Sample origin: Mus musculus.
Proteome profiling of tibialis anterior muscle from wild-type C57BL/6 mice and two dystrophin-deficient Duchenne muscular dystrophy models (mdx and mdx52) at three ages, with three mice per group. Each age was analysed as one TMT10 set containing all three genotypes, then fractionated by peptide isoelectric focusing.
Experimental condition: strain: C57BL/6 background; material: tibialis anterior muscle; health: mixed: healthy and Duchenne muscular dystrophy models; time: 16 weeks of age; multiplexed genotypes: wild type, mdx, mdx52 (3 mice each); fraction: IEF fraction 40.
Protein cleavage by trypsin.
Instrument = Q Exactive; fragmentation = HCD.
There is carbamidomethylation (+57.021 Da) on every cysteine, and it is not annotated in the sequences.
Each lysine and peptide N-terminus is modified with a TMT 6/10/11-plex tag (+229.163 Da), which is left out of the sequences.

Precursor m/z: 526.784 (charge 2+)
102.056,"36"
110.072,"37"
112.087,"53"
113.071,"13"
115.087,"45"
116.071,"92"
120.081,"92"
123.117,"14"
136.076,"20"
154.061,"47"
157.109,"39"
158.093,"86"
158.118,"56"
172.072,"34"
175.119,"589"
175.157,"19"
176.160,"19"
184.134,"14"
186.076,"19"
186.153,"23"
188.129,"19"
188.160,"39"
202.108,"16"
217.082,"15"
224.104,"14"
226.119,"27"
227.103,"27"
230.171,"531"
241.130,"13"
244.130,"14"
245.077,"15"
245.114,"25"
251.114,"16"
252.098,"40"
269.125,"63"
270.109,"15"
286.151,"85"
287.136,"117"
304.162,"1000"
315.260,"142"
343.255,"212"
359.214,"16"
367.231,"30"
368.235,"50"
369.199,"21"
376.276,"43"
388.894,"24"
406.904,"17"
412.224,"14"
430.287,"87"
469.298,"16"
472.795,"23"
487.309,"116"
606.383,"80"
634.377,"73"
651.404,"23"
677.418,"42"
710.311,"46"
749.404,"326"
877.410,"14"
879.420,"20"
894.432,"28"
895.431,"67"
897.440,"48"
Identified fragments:
* 102.056 = imm(E)
* 112.087 = imm(R-NH3)
* 120.081 = imm(F)
* 157.109 = y(1)-H2O
* 158.093 = y(1)-NH3
* 175.119 = y(1)
* 217.082 = int(DE-CO)
* 230.171 = intact tag
* 245.077 = int(DE)
* 286.151 = y(2)-H2O
* 287.136 = y(2)-NH3
* 304.162 = y(2)
* 315.260 = a(1)
* 343.255 = b(1)
* 430.287 = b(2)
* 469.298 = b(3)-H2O
* 487.309 = b(3)
* 606.383 = a(4)
* 634.377 = b(4)
* 710.311 = y(6)
* 749.404 = b(5)
Ranked matches:
#1 ISGFDER [99%]
Modifications: only the fixed ones
Formula: C43[13C]4H74N11[15N]O15
Calculated mass: 1051.5501 Da
Cleavages seen: 6 of 6
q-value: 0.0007
Taxon: Mus musculus
Observed mass: 1051.553 Da
Order not shown by the fragments: none